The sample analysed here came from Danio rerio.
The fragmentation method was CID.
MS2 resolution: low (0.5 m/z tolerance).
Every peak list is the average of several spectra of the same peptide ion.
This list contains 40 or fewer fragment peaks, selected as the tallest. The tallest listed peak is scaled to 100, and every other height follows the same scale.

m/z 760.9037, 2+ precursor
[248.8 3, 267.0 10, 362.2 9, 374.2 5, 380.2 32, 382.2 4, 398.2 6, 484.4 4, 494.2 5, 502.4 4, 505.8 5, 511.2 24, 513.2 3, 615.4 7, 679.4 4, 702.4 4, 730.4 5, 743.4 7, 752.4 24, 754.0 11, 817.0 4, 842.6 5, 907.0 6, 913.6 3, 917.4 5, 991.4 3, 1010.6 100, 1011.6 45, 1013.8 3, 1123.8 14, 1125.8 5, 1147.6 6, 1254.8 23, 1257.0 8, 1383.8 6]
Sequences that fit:
- HEMLPANLLQAQR	very strong
Mods: none
Formula: C65H109N21O19S
Calculated monoisotopic mass: 1519.7929 Da
Bond coverage: 9 of 12
Residues whose order the peaks leave open: N7-L8, A11-R13
Fragment assignments: 374.2 -> y3; 502.4 -> y4; 615.4 -> y5; 842.6 -> y7; 913.6 -> y8; 1010.6 -> y9; 505.8 -> y9++; 1123.8 -> y10; 1254.8 -> y11; 1383.8 -> y12; 267.0 -> b2; 398.2 -> b3; 511.2 -> b4; 679.4 -> b6; 1147.6 -> b10; 484.4 -> y4-H2O; 380.2 -> b3-H2O; 494.2 -> b4-NH3; 1011.6 -> y9 iso1